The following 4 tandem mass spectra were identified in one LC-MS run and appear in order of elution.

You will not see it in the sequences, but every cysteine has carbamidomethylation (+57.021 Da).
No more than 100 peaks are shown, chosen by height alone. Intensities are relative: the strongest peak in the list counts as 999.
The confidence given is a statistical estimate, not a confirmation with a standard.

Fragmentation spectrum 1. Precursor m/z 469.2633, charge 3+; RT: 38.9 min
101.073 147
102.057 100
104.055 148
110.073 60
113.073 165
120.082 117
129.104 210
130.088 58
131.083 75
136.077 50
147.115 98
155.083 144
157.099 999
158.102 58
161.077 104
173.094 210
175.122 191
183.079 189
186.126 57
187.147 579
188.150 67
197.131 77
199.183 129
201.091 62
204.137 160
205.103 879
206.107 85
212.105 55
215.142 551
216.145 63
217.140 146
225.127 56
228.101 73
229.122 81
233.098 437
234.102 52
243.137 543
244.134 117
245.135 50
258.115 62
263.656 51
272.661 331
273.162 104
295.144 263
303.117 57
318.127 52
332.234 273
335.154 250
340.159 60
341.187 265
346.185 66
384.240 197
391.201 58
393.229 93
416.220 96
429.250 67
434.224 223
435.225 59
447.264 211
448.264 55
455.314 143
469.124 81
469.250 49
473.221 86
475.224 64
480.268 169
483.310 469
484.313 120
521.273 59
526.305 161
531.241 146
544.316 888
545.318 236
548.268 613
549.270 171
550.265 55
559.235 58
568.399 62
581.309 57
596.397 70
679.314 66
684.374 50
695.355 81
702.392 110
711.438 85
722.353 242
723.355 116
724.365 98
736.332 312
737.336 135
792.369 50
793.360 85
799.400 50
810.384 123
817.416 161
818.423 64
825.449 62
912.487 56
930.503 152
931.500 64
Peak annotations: 175.122: y1 +R, 393.229: y3 +AF, 480.268: y4 +S, 581.309: y5 +T, 695.355: y6 +N, 810.384: y7 +D, 384.240: b4, 483.310: b5 +V, 596.397: b6 +I, 792.369: y7-H2O, 793.360: y7-NH3, 455.314: a5, 568.399: a6, 120.082: imm. F, 484.313: b5 M+1
Likeliest peptide: RGAVVIDNTSAFR, probability 0.90

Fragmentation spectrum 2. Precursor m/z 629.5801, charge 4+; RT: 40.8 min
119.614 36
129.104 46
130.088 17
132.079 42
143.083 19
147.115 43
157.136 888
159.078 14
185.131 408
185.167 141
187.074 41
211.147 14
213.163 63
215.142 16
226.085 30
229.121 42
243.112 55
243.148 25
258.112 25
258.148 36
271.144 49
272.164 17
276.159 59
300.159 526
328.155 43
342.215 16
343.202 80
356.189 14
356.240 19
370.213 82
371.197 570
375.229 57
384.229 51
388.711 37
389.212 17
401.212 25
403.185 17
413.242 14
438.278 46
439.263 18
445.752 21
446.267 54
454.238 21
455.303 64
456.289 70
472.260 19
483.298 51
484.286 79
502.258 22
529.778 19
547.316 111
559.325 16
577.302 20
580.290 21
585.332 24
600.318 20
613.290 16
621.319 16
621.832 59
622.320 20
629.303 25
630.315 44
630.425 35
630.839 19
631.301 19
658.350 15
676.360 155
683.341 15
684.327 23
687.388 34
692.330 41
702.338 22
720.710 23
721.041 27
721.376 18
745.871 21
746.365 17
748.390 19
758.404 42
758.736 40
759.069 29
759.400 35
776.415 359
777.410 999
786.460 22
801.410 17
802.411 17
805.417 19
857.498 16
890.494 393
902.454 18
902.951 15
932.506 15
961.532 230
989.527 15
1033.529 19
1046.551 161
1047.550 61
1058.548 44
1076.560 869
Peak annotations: 147.115: y1 +K, 577.302: y5, 692.330: y6 +D, 805.417: y7 +L, 745.871: y13++, 902.454: y16++ +AEL, 720.710: y19+++ +LDK, 758.404: y20+++ +L, 243.112: b2 +NQ, 129.104: y1-H2O, 130.088: y1-NH3, 226.085: b2-NH3, 721.041: y19+++ M+1, 721.376: y19+++ M+2, 758.736: y20+++ M+1, 759.069: y20+++ M+2, 759.400: y20+++ M+3, 902.951: y16++ M+1
Likeliest peptide: NQLLDKAELAEKDNQLDNQSTK, probability 0.90
Likely also present: VIGGGVPVGAYGGR, 2+, precursor 629.86. Ions: 213.163: b2, 384.229: b5, 483.298: b6, 580.290: y6, 776.415: y8, 932.506: y10, 989.527: y11, 1046.551: y12

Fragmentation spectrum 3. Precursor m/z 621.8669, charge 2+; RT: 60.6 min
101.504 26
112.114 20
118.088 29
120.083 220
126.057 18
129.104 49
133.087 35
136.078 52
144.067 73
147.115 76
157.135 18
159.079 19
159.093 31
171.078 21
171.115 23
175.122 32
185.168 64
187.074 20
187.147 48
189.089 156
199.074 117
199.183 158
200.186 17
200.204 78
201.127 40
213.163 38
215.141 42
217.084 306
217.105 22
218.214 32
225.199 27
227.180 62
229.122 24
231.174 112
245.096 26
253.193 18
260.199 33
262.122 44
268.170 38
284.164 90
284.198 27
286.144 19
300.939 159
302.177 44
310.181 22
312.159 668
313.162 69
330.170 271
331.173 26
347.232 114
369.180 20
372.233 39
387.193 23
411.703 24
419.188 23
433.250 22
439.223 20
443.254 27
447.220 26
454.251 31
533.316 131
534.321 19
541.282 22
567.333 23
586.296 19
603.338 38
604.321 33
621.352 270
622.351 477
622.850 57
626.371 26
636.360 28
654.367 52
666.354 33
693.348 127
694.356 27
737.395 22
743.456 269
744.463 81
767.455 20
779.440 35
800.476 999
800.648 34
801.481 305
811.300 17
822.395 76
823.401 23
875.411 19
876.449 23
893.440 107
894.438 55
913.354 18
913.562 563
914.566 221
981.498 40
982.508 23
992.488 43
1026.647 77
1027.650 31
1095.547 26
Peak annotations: 147.115: y1 +K, 260.199: y2 +L, 347.232: y3 +S, 533.316: y4 +W, 743.456: y6 +PL, 372.233: y6++, 800.476: y7 +G, 913.562: y8 +I, 1026.647: y9 +I, 217.084: b2 +DT, 330.170: b3 +I, 443.254: b4 +I, 129.104: y1-H2O, 199.074: b2-H2O, 312.159: b3-H2O, 189.089: a2, 302.177: a3, 171.115: IG internal, 187.147: TI-CO internal, 199.183: II-CO internal, 201.127: SL internal, 215.141: TI internal, 227.180: II internal, 268.170: IGP internal, 284.198: IIG internal, 454.251: GPLW internal, 159.093: imm. W, 200.186: II-CO internal M+1, 313.162: b3-H2O M+1, 331.173: b3 M+1, 534.321: y4 M+1, 744.463: y6 M+1, 801.481: y7 M+1, 914.566: y8 M+1, 1027.650: y9 M+1
Likeliest peptide: DTIIGPLWSLK, probability 0.99

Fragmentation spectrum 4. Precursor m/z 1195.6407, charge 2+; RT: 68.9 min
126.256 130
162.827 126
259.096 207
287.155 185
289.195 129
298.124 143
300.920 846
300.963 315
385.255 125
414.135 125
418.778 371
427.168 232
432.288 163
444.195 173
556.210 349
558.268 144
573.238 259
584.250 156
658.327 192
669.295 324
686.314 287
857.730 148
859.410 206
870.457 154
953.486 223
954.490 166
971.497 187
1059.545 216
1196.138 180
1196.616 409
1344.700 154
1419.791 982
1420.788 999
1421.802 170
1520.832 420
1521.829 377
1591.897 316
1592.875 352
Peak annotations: 432.288: y4, 1419.791: y13, 1520.832: y14 +T, 444.195: b3 +QWE, 573.238: b4 +E, 971.497: b8, 298.124: b2-NH3, 427.168: b3-NH3, 556.210: b4-NH3, 669.295: b5-NH3, 953.486: b8-H2O, 287.155: a2, 259.096: EE internal, 954.490: b8-H2O M+1, 1420.788: y13 M+1, 1421.802: y13 M+2, 1521.829: y14 M+1
Likeliest peptide: QWEELLATPFVTETEIAAITK, probability 0.90

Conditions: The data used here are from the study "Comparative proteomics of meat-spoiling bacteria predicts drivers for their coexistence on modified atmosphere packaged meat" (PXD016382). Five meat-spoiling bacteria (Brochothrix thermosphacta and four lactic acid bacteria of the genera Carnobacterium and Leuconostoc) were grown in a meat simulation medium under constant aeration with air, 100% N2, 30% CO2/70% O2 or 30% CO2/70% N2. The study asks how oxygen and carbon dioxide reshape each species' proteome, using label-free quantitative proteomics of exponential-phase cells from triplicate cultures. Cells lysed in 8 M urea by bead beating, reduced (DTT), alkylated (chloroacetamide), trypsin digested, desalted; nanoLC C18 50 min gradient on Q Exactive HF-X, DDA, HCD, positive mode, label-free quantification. Conditions of this sample: material: bacterial cells; medium: meat simulation medium; time: exponential growth phase. Proteins were digested with trypsin. MS2 spectra: HCD, acquired on Q Exactive HF-X.